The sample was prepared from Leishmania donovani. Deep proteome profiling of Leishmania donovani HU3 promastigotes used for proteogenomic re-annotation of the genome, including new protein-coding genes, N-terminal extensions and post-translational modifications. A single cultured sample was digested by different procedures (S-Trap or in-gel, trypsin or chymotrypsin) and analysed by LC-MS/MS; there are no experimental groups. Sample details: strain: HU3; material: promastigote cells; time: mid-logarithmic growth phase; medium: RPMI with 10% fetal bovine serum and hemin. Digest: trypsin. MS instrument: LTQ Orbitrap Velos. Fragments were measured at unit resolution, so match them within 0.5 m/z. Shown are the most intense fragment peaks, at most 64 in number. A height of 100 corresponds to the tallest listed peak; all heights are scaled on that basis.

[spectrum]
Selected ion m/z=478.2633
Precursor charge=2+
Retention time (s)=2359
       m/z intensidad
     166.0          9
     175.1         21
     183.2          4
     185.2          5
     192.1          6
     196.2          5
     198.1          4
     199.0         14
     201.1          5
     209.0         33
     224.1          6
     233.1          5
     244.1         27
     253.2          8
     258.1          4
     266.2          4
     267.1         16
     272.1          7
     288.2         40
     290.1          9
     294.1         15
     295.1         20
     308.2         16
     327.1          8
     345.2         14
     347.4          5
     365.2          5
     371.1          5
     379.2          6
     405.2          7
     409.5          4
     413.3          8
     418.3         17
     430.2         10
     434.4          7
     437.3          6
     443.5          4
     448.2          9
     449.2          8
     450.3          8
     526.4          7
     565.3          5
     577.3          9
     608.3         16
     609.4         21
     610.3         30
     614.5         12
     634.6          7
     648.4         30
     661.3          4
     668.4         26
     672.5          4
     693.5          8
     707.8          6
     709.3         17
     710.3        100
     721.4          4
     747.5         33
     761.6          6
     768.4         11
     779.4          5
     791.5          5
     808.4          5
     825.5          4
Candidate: AHVAFGTPR (confidence 0.99)
PTMs: none | Theoretical neutral mass: 954.5035 Da | Error: +8.9 ppm | Share of listed intensity explained: 24% | Observed mass: 954.512 Da | Order not shown by the fragments: A1-H2, G6-T7
Fragment assignments: y1 175.1, b2 209.0, y2 272.1, b3-H2O 290.1, b3 308.2, b4 379.2, y4-NH3 413.3, y4 430.2, b5 526.4, b6-H2O 565.3, y5 577.3, y6 648.4, y7 747.5